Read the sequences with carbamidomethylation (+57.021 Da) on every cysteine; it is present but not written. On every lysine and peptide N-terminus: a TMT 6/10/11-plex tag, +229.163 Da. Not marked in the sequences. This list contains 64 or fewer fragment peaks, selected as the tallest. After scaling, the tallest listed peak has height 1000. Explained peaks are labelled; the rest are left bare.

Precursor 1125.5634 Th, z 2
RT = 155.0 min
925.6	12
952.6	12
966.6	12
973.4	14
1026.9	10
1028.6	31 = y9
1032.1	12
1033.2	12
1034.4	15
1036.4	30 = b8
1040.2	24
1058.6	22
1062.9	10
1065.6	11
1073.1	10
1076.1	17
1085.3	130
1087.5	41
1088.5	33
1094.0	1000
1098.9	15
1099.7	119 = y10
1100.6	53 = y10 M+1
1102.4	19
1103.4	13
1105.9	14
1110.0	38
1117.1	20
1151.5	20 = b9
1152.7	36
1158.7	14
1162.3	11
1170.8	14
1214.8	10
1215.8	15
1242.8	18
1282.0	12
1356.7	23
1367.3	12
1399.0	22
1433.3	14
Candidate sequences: {"LSGGM[Oxidation]SEEDATLNLNAINR": "about even"}
Precursor neutral mass: 2249.112 Da

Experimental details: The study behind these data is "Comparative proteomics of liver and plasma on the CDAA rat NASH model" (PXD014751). The sample comes from Rattus norvegicus. Conditions of this sample: strain: Han Wistar (RjHan:WI); time: 12 weeks on diet; diet: CDAA and CSAA animals mixed in one TMT plex. Cleavage enzyme: trypsin. Measured on Orbitrap Fusion Lumos (CID). MS2 resolution: low (0.5 m/z tolerance).